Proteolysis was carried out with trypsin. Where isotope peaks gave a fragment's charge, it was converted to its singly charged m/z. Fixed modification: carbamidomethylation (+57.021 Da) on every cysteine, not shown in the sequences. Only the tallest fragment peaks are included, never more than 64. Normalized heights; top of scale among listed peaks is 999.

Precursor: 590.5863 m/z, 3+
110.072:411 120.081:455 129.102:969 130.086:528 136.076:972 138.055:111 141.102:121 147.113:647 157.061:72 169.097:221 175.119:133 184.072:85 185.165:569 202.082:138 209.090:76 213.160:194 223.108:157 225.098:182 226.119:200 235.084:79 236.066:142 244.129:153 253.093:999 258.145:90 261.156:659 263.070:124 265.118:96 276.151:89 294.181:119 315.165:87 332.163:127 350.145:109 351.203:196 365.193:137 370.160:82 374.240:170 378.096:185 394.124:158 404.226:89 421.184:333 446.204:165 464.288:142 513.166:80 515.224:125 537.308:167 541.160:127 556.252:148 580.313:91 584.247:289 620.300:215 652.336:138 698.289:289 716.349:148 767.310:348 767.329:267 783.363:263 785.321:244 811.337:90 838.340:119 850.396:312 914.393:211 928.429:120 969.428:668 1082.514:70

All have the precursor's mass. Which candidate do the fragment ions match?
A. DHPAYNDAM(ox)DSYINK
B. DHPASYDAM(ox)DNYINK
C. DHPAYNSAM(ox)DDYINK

The answer is DHPAYNSAM(ox)DDYINK, option C. Counting the matched b and y ions gives 9 for A, 7 for B and 12 for C.

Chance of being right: 99%
Peak assignments: 110.072 [immonium H], 129.102 [y1-H2O], 130.086 [y1-NH3], 136.076 [immonium Y], 141.102 [internal PA-CO], 147.113 [y1], 169.097 [internal PA], 184.072 [internal NS-H2O], 202.082 [internal NS], 225.098 [a2], 235.084 [b2-H2O], 244.129 [y2-NH3], 253.093 [b2], 261.156 [y2], 263.070 [internal M(ox)D], 332.163 [internal PAY], 350.145 [b3], 374.240 [y3], 378.096 [internal M(ox)DD], 394.124 [internal DDY], 421.184 [b4], 446.204 [internal PAYN], 537.308 [y4], 541.160 [internal M(ox)DDY], 556.252 [a5], 584.247 [b5], 652.336 [y5], 698.289 [b6], 767.310 [b7-H2O], 785.321 [b7], 850.396 [y7-CH4SO], 914.393 [y7]